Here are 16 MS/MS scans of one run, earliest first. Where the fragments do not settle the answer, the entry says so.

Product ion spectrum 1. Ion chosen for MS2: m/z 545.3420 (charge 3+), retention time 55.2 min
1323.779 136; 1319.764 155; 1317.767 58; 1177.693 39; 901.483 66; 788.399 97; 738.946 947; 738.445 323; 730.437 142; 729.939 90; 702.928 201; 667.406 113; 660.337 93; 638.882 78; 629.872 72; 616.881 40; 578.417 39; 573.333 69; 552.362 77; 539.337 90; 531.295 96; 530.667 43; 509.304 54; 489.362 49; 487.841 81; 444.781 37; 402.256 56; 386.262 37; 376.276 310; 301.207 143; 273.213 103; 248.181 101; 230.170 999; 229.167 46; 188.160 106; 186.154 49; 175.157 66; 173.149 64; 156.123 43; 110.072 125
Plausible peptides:
* (+229.16)-K(+229.16)ATEEQLK(+229.16) | likely
Peak identities:
  230.170 cleaved tag
  376.276 y1
  444.781 b4(2+)
  489.362 y2
  509.304 b5(2+)
  539.337 parent-18(3+)
  573.333 b6(2+)
  629.872 b7(2+)

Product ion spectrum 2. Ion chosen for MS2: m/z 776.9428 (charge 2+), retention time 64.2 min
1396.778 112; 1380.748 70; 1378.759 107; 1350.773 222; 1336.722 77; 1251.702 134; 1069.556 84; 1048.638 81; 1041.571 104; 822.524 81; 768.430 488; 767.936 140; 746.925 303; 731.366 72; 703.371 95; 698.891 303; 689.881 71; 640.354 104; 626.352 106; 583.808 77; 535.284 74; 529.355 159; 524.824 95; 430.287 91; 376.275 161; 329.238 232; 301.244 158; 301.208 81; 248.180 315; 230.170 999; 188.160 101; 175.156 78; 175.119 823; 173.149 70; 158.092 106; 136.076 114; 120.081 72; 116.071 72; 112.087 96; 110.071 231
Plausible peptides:
* (+229.16)-VHNEGLPAPIVR and a sodium ion in place of a proton (+21.982 Da), position not fixed by the fragments | very likely
Peak identities:
  110.071 immonium H
  112.087 immonium R-17
  158.092 y1-17
  175.119 y1
  230.170 cleaved tag
  301.244 a1
  329.238 b1
  535.284 b8(2+)
  583.808 b9(2+)
  640.354 b10(2+)
  689.881 b11(2+)
  703.371 a4
  731.366 b4
  767.936 parent-18(2+)
  768.430 parent-17(2+)
  822.524 y8
  1041.571 a8
  1069.556 b8
  1350.773 a11
  1378.759 b11

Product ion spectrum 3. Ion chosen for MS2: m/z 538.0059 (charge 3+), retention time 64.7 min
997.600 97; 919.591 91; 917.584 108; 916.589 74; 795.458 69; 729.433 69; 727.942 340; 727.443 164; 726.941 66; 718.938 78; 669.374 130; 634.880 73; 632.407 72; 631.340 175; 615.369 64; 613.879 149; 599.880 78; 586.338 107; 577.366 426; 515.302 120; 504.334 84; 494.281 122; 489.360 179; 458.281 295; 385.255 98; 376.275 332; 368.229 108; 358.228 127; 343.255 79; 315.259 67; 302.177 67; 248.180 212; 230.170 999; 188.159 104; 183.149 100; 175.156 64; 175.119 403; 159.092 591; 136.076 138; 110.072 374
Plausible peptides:
* (+229.16)-LDGPGVTK(+229.16)PLR picked at isotope +1 | near certain
Chemical formula: C67[13C]8H129N17[15N]2O19 | Stretches of unproven order: P4-G5, V6-K8, P9-L10
Peak identities:
  175.119 y1
  230.170 cleaved tag
  315.259 a1
  343.255 b1
  368.229 y3-17
  385.255 y3
  458.281 b2
  515.302 b3
  577.366 y9(2+)
  613.879 b8(2+)
  634.880 y10(2+)
  669.374 b5

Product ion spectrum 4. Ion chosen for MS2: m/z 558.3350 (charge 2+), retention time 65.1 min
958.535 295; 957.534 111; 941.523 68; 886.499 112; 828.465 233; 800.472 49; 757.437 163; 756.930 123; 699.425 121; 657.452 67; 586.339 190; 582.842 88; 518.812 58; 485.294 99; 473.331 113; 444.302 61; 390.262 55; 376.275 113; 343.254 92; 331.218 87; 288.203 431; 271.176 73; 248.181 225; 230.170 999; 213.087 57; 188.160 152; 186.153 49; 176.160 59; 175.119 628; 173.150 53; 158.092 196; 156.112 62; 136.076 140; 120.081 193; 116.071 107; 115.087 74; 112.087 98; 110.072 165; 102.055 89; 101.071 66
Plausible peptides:
* (+229.16)-PSATLELR | near certain
Chemical formula: C46[13C]4H87N12[15N]O15 | Stretches of unproven order: P1-A3
Peak identities:
  102.055 immonium E
  112.087 immonium R-17
  158.092 y1-17
  175.119 y1
  230.170 cleaved tag
  271.176 y2-17
  288.203 y2
  485.294 b3
  586.339 b4
  699.425 b5
  800.472 a6
  828.465 b6

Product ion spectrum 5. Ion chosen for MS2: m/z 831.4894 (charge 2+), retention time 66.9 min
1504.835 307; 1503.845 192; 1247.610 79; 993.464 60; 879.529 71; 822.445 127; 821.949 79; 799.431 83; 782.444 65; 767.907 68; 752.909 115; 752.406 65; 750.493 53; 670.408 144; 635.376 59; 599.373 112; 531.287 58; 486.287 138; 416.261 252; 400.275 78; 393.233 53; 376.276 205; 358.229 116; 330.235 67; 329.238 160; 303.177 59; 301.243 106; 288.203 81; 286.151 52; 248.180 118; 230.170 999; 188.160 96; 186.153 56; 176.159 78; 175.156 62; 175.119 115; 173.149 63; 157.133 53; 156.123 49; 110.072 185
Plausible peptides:
* (+229.16)-YK(+229.16)EFC(+57.02)VK(+229.16) picked at isotope +1 | likely
Peak identities:
  230.170 cleaved tag
  376.276 y1
  393.233 b1
  635.376 y3
  750.493 b2
  782.444 y4
  879.529 b3

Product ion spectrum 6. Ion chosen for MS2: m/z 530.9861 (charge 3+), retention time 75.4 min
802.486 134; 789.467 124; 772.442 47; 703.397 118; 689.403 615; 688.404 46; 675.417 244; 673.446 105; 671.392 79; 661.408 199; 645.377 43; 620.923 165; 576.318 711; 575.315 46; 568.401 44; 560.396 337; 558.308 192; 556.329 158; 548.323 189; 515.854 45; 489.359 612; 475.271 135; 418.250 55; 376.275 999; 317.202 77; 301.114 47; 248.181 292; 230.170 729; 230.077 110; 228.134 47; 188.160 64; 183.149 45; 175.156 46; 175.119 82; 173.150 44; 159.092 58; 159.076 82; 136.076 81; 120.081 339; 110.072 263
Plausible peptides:
* (+229.16)-STGTLLNN(+0.98)AIK(+229.16) | very likely
* (+229.16)-STGTLLN(+0.98)NAIK(+229.16) | long shot
The fragments leave the site open.
Chemical formula: C64[13C]8H125N15[15N]2O22 | Stretches of unproven order: none
Peak identities, assuming the first:
  159.076 internal TG
  228.134 internal LN
  230.077 internal NN(+0.98)
  230.170 cleaved tag
  301.114 internal NN(+0.98)A
  317.202 b1
  376.275 y1
  418.250 b2
  475.271 b3
  489.359 y2
  548.323 a4
  558.308 b4-18
  560.396 y3
  576.318 b4
  661.408 a5
  671.392 b5-18
  675.417 y4
  689.403 b5
  772.442 y5-17
  789.467 y5
  802.486 b6

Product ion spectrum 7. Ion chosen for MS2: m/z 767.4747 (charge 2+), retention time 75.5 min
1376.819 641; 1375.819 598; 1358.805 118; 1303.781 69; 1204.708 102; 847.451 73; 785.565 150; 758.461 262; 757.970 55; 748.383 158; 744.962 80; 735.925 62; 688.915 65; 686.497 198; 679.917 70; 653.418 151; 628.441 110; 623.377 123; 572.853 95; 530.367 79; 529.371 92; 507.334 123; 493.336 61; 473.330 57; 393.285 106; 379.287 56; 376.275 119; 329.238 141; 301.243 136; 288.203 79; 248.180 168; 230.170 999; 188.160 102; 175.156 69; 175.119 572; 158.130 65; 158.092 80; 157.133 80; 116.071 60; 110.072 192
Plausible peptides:
* (+229.16)-VK(+229.16)VPMMTLR picked at isotope +1 | near certain
Chemical formula: C63[13C]8H127N15[15N]2O15S2 | Stretches of unproven order: P4-M5
Peak identities:
  158.092 y1-17
  175.119 y1
  230.170 cleaved tag
  288.203 y2
  301.243 a1
  329.238 b1
  507.334 b5(2+)
  572.853 b6(2+)
  623.377 b7(2+)
  679.917 b8(2+)
  686.497 b2
  748.383 y6
  757.970 parent-18(2+)
  758.461 parent-17(2+)
  785.565 b3
  847.451 y7
  1204.708 y8

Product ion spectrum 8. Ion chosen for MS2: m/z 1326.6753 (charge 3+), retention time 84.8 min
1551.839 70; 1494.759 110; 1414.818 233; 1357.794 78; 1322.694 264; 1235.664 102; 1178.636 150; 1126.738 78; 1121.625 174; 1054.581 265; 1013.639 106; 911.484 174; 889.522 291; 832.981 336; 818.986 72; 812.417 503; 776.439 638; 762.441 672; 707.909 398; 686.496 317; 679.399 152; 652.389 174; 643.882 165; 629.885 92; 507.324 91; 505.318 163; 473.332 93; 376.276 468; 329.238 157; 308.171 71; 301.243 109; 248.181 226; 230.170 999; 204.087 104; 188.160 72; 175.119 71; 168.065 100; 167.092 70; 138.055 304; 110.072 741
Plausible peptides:
* (+229.16)-VK(+229.16)PTELC(+57.02)AGHLIGGTDSC(+57.02)QGDSGGPLVC(+57.02)FEK(+229.16) picked at isotope +1 | very likely
* (+229.16)-VK(+229.16)PTELC(+57.02)AGHLIGGTDSC(+57.02)Q(+0.98)GDSGGPLVC(+57.02)FEK(+229.16) | long shot
Deamidation and a 13C precursor both add about 1 Da.
Chemical formula: C162[13C]12H281N42[15N]3O54S3 | Stretches of unproven order: P3-E5, L6-C7, G13-D16, S17-D21, P25-L26
Peak identities, assuming the first:
  110.072 immonium H
  230.170 cleaved tag
  301.243 a1
  308.171 internal GHL
  329.238 b1
  376.276 y1
  505.318 y2
  507.324 b5(2+)
  643.882 b7(2+)
  652.389 y3
  679.399 b8(2+)
  686.496 b2
  707.909 b9(2+)
  776.439 b10(2+)
  812.417 y4
  832.981 b11(2+)
  889.522 b12(2+)
  911.484 y5
  1013.639 b5
  1054.581 b16(2+)
  1121.625 y7
  1178.636 y8
  1235.664 y9
  1322.694 y10
  1357.794 b8
  1414.818 b9

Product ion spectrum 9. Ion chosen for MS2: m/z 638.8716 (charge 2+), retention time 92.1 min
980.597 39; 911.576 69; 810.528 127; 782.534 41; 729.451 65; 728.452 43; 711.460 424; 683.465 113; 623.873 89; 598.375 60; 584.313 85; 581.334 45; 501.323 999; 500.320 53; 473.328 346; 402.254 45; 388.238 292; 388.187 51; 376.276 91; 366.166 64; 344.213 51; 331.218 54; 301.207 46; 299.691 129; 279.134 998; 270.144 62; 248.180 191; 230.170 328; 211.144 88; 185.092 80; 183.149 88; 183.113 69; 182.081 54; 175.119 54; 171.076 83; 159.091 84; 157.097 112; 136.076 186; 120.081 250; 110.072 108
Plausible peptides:
* (+229.16)-TGIPIVTSPY | near certain
Chemical formula: C57[13C]4H98N11[15N]O17 | Stretches of unproven order: none
Peak identities:
  136.076 immonium Y
  157.097 internal SP-28
  182.081 y1
  183.149 internal IP-28
  185.092 internal SP
  211.144 internal IP
  230.170 cleaved tag
  279.134 y2
  331.218 b1
  366.166 y3
  388.238 b2
  473.328 a3
  501.323 b3
  598.375 b4
  683.465 a5
  711.460 b5
  782.534 a6
  810.528 b6
  911.576 b7
  980.597 b8-18

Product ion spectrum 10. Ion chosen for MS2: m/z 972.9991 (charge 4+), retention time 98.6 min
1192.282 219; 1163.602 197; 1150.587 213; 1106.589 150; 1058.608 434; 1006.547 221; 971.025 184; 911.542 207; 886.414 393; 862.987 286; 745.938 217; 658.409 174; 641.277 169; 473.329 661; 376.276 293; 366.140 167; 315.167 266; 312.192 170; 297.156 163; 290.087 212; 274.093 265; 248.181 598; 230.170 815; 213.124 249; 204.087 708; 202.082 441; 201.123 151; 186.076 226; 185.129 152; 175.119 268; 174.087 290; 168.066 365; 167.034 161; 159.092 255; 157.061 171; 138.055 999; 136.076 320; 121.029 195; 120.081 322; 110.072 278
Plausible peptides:
* NSLSGDGNSK(+229.16)SSLIC(+57.02)QATDFSPK(+229.16)QISLSWFR | very likely
Chemical formula: C164[13C]8H272N44[15N]2O54S | Stretches of unproven order: N1-S2, S4-I14, C15-Q16, T18-D19, F20-S21, P22-F30
Peak identities:
  120.081 immonium F
  159.092 immonium W
  174.087 a2
  175.119 y1
  202.082 b2
  230.170 cleaved tag
  297.156 b3-18
  315.167 b3
  745.938 y10(2+)
  862.987 y12(2+)
  971.025 y14(2+)
  1006.547 y15(2+)
  1150.587 y17(2+)
  1192.282 y28(3+)

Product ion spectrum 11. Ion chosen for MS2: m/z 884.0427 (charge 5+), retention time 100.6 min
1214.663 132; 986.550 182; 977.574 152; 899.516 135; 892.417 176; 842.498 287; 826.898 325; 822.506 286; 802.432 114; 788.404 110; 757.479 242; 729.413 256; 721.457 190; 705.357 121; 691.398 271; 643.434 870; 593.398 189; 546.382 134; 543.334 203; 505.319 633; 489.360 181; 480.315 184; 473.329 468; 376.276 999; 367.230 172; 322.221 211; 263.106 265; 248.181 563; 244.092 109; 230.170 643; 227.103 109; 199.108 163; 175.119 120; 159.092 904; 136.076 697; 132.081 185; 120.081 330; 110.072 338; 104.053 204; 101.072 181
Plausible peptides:
* (+229.16)-HLIQTPSGC(+57.02)GEQN(+0.98)MIGMTPTVIAVHYLDSTDQWEK(+229.16) | likely
* (+229.16)-HLIQTPSGC(+57.02)GEQ(+0.98)NMIGMTPTVIAVHYLDSTDQWEK(+229.16) | long shot
The fragments leave the site open.
Peak identities, assuming the first:
  101.072 immonium Q
  104.053 immonium M
  110.072 immonium H
  136.076 immonium Y
  159.092 immonium W
  199.108 internal TP
  230.170 cleaved tag
  244.092 internal QN(+0.98)
  367.230 b1
  376.276 y1
  480.315 b2
  505.319 y2
  593.398 b3
  691.398 y3
  705.357 b11(2+)
  721.457 b4
  802.432 y4-17
  822.506 b5
  826.898 b13(2+)
  892.417 b14(2+)

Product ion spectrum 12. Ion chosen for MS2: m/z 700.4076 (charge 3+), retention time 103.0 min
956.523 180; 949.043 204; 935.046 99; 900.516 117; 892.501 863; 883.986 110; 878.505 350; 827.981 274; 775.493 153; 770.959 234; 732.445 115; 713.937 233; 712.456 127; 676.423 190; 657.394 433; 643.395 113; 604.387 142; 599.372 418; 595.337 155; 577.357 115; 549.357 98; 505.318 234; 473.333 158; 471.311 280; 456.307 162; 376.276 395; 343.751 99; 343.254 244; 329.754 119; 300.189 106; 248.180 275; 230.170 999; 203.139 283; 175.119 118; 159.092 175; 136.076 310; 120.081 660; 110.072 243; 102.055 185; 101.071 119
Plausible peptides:
* (+229.16)-LQQLEDK(+229.16)LNNELLA | near certain
Chemical formula: C87[13C]8H161N21[15N]2O29 | Stretches of unproven order: E5-D6, L13-A14
Peak identities:
  101.071 immonium Q
  102.055 immonium E
  203.139 y2
  230.170 cleaved tag
  343.254 b1
  471.311 b2
  599.372 b3
  657.394 b7(2+)
  712.456 b4
  713.937 b8(2+)
  770.959 b9(2+)
  827.981 b10(2+)
  883.986 b11-17(2+)
  892.501 b11(2+)
  949.043 b12(2+)
  956.523 b6

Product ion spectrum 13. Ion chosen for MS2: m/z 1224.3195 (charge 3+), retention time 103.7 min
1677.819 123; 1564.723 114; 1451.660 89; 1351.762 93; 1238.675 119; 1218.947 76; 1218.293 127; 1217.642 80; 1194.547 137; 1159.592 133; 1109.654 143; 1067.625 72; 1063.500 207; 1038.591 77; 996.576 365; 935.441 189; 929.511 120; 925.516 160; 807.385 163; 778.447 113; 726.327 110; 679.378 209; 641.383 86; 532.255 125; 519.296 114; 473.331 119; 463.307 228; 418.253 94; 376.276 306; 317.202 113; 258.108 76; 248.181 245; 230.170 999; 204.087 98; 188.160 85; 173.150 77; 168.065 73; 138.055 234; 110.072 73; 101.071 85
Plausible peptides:
* (+229.16)-STTC(+57.02)QQQMQELLPAK(+229.16)DIEALFVSESK(+229.16) picked at isotope +2 | near certain
Chemical formula: C151[13C]12H269N36[15N]3O51S2 | Stretches of unproven order: C4-Q5, Q9-L11, P13-D16, E18-A19, S23-E24
Peak identities:
  101.071 immonium Q
  230.170 cleaved tag
  258.108 internal QE
  317.202 b1
  376.276 y1
  418.253 b2
  463.307 y2
  519.296 b3
  641.383 internal PAK(+229.16)D
  679.378 y4
  778.447 y5
  807.385 b5
  925.516 y6
  935.441 b6
  996.576 y14(2+)
  1038.591 y7
  1063.500 b7
  1159.592 b16(2+)
  1194.547 b8
  1217.642 parent-18(3+)
  1238.675 y9
  1351.762 y10
  1564.723 b11
  1677.819 b12

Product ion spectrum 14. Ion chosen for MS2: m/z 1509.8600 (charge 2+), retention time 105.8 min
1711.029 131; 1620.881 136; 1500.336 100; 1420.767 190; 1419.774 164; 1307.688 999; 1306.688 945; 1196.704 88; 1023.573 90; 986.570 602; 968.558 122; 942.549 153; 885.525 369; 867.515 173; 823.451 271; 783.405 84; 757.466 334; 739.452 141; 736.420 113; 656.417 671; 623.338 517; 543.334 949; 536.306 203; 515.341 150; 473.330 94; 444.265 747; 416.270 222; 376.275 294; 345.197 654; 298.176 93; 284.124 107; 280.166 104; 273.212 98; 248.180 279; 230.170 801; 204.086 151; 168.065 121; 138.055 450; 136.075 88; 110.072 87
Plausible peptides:
* (+229.16)-DVVLTQTPLSLSVIPGETVTISC(+57.02)K(+229.16) picked at isotope +3 | near certain
Chemical formula: C128[13C]8H233N29[15N]2O42S | Stretches of unproven order: P8-L9, S10-T20
Peak identities:
  230.170 cleaved tag
  280.166 internal PLS-18
  284.124 internal PGE
  298.176 internal PLS
  345.197 b1
  376.275 y1
  416.270 a2
  444.265 b2
  515.341 a3
  536.306 y2
  543.334 b3
  623.338 y3
  656.417 b4
  736.420 y4
  739.452 b5-18
  757.466 b5
  867.515 b6-18
  885.525 b6
  968.558 b7-18
  986.570 b7
  1196.704 b9

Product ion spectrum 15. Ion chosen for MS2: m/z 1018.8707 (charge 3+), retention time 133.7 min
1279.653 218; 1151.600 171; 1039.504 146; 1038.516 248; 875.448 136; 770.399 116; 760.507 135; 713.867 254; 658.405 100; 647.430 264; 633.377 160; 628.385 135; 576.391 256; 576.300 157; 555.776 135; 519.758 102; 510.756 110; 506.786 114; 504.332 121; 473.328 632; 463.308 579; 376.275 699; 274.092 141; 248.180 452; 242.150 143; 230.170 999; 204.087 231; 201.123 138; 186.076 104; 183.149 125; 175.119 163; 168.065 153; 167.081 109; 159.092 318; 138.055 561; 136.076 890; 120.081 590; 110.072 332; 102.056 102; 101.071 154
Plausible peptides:
* (+229.16)-AIVDC(+57.02)SYLQFLEMYAEMLAISK(+229.16) picked at isotope +1 | very likely
Chemical formula: C133[13C]8H223N27[15N]2O39S3 | Stretches of unproven order: A1-D4, C5-S6, F10-M17
Peak identities:
  101.071 immonium Q
  102.056 immonium E
  120.081 immonium F
  136.076 immonium Y
  201.123 internal IS
  230.170 cleaved tag
  242.150 internal LQ
  376.275 y1
  463.308 y2
  576.391 y3
  628.385 b4
  647.430 y4
  760.507 y5
  770.399 b5-18
  875.448 b6
  1038.516 b7
  1151.600 b8
  1279.653 b9

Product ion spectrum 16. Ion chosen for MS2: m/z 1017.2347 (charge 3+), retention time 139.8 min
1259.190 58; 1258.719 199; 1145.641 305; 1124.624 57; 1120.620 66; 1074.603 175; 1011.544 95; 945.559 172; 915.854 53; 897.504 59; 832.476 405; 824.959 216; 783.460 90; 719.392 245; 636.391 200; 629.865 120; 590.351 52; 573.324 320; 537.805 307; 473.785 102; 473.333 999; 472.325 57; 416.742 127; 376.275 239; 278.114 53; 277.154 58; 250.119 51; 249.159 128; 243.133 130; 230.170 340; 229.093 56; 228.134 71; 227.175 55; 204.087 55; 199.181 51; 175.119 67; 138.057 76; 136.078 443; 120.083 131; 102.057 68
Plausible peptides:
* (+229.16)-FNVELLEALLNYYLLNNFYPK(+229.16) picked at isotope +1 | near certain
Chemical formula: C142[13C]8H224N28[15N]2O37 | Stretches of unproven order: F1-V3, L10-L14
Peak identities:
  120.083 immonium F
  136.078 immonium Y
  199.181 internal LL-28
  227.175 internal LL
  228.134 internal LN
  229.093 internal NN
  230.170 cleaved tag
  243.133 internal EL
  249.159 internal YL-28
  250.119 internal NY-28
  277.154 internal YL
  278.114 internal NY
  376.275 y1
  473.333 y2
  573.324 b3-17
  590.351 b3
  636.391 y3
  719.392 b4
  783.460 y4
  832.476 b5
  897.504 y5
  945.559 b6
  1011.544 y6
  1074.603 b7
  1124.624 y7
  1145.641 b8
  1258.719 b9

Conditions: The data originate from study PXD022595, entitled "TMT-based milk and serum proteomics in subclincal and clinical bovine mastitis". The sample was taken from Bos taurus. Sample conditions: material: serum. The proteins underwent trypsin digestion. Instrument used: Q Exactive.